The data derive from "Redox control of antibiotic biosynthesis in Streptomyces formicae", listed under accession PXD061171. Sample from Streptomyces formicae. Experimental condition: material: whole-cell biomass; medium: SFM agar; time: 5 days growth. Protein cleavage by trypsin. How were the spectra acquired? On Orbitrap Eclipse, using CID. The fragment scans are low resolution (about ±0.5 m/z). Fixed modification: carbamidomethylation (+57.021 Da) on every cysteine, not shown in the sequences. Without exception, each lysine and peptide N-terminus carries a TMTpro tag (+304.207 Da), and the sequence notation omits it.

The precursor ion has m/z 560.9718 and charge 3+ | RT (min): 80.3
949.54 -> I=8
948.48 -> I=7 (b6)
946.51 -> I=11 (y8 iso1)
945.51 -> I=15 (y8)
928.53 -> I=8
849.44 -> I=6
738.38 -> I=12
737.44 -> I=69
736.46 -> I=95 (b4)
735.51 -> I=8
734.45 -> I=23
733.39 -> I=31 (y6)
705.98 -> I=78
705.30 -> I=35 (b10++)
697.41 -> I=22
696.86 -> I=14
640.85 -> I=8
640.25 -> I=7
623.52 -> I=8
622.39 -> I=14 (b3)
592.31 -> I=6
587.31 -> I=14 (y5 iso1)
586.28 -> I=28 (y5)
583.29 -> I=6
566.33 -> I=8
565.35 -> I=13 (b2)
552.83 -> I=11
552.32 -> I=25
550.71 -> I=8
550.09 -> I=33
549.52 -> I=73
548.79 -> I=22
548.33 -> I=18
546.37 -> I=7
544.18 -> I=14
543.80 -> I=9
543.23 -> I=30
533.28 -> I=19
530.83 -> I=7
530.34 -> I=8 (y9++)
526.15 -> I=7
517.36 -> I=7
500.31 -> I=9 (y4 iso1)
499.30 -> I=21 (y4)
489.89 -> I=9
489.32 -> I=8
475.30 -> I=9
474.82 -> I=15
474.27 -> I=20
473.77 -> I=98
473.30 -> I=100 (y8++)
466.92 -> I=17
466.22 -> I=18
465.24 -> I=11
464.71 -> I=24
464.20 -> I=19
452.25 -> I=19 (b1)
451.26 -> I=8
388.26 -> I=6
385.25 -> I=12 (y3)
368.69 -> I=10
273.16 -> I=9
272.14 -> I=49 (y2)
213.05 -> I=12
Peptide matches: {"FIGNPDFSNLPR": "very high, 99%"}
PTMs: only the fixed ones; Elemental formula: C71[13C]7H118N18[15N]2O21; Share of listed intensity explained: 35%; Bond coverage: 9 of 11; From protein: assimilatory sulfite reductase (ferredoxin) (KY5_6347c, A0A291QIU5); Residues: 206-217; Taxon: Streptomyces formicae; Neutral mass: 1679.894 Da; Order not shown by the fragments: P5-D6, P11-R12